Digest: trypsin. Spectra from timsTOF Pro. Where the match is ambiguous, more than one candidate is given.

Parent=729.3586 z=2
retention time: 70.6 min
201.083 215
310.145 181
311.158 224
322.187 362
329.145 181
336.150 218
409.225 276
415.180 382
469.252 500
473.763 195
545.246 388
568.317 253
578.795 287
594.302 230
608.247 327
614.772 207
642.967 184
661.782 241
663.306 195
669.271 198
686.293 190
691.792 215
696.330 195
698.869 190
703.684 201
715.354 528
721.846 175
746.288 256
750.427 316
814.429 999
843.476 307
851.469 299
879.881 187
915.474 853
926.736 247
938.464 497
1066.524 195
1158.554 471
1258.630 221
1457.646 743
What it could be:
1. AEVDQTVM(+15.99)VFFR	99%
PTMs: oxidation on M8; Mass error: +0.4 ppm; Explained intensity: 41%; Bond coverage: 9 of 11; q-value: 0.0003
Assigned peaks: 322.187 -> y2 +FR | 469.252 -> y3 +F | 568.317 -> y4 +V | 715.354 -> y5 +M(+15.99) | 814.429 -> y6 +V | 915.474 -> y7 +T | 1158.554 -> y9 +DQ | 201.083 -> b2 +AE | 415.180 -> b4 +VD | 750.427 -> y6-CH4SO | 851.469 -> y7-CH4SO